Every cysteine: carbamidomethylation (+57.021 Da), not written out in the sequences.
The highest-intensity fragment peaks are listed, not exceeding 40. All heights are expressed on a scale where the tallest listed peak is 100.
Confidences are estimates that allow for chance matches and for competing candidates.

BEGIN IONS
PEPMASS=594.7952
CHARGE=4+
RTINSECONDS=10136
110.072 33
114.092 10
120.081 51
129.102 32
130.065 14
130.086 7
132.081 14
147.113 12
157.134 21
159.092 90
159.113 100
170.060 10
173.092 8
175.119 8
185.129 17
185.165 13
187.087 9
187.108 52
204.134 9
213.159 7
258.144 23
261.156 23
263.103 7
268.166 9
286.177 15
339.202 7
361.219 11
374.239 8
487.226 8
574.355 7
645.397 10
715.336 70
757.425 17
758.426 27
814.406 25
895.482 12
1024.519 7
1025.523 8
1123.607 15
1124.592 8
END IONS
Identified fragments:
mz,ion
147.113,y1
204.134,y2
261.156,y3
374.239,y4
574.355,y6
645.397,y7
487.226,b4
715.336,b6
814.406,b7
129.102,y1-H2O
130.086,y1-NH3
187.108,y2-NH3
173.092,internal AT
185.165,internal VL-CO
213.159,internal VL
263.103,internal FD
110.072,immonium H
120.081,immonium F
159.092,immonium W
Peptide: NRDTLDVWFDSGSTHATVLGGK (confidence 0.90)
Modified residues: none | Source protein: Isoleucine--tRNA ligase (ileS, Q7WKD5) | Protein positions: 540-561 | Organism: Bordetella bronchiseptica | Neutral mass: 2375.152 Da

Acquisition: In terms of species, the sample is from Bordetella bronchiseptica. Sample details: material: cells; medium: Stainer-Scholte medium. Proteins were digested with trypsin. Data were collected on Q Exactive.